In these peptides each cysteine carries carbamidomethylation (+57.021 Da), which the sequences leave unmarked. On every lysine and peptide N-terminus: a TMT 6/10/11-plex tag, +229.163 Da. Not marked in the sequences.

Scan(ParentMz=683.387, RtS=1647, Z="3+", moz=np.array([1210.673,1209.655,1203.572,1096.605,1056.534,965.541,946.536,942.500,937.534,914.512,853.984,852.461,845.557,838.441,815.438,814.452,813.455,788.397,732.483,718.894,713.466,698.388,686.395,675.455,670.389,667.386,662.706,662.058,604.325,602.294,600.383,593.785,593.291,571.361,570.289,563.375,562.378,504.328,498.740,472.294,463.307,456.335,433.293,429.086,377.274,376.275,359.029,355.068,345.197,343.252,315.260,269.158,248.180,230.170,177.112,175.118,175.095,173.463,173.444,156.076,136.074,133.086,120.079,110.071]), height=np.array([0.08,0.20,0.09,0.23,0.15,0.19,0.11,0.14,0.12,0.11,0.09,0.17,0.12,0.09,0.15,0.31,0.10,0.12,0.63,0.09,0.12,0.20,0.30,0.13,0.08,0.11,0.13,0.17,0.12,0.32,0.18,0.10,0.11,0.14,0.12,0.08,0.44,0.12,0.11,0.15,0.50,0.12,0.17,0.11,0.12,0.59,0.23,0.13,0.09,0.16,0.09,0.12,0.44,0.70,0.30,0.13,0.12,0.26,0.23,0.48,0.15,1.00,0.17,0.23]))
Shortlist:
#1 LIDDQQNM(ox)IGLVSK | confident
Calculated monoisotopic mass: 2047.1389 Da | Intensity explained: 37% | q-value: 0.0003 | Precursor neutral mass: 2047.139 Da | Order not shown by the fragments: none
Matched peaks:
230.170  intact tag
315.260  a1
343.252  b1
376.275  y1
456.335  b2
463.307  y2
562.378  y3
571.361  b3
675.455  y4
686.395  b4
732.483  y5
788.397  y12-NH3++
814.452  b5
845.557  y6
914.512  a6
942.500  b6
1056.534  b7
1203.572  b8

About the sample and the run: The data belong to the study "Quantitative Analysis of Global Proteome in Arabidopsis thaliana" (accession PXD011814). The sample was obtained from Arabidopsis thaliana. Sample conditions: material: seedling. Protease: trypsin. Instrument: Q Exactive, HCD.